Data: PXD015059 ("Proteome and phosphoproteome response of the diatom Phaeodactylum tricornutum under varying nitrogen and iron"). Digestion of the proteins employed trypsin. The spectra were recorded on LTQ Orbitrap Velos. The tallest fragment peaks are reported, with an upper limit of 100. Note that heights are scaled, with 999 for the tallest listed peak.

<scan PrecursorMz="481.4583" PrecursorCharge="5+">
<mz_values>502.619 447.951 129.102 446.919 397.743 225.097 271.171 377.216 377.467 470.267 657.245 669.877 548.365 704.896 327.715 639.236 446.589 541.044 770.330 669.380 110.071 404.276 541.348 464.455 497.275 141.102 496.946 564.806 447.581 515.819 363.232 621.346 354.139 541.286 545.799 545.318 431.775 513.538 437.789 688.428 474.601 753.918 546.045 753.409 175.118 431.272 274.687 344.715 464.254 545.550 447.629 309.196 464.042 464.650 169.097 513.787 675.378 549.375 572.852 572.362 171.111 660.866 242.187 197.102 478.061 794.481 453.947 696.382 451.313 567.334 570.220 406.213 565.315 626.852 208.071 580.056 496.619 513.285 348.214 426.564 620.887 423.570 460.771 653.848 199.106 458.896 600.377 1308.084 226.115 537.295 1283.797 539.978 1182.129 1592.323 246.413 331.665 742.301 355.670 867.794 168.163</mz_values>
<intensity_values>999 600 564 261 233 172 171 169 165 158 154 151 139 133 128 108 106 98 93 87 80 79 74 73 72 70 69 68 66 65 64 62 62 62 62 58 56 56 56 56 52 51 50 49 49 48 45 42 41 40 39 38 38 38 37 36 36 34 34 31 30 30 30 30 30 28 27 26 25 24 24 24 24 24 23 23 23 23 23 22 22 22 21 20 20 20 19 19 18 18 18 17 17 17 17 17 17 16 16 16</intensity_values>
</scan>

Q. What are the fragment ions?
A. y1 +R 175.118 | y4 +PIR 541.348 | y6^2+ +PG 348.214 | y8^2+ +PQ 460.771 | y10^2+ +GR 567.334 | y12^2+ +GF 669.380 | y12^3+ 446.589 | y13^2+ +A 704.896 | y13^3+ 470.267 | y14^3+ +P 502.619 | y15^3+ +K 545.318 | b2 +SH 225.097 | b3 +E 354.139 | b6 +SSE 657.245 | b7 +L 770.330 | y12-17^2+ 660.866 | y13-17^2+ 696.382 | b6-18 639.236 | a2 197.102 | immonium H 110.071

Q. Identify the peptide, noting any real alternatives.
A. SHESSELKPAGFGRPQPGPIRR
How sure: firm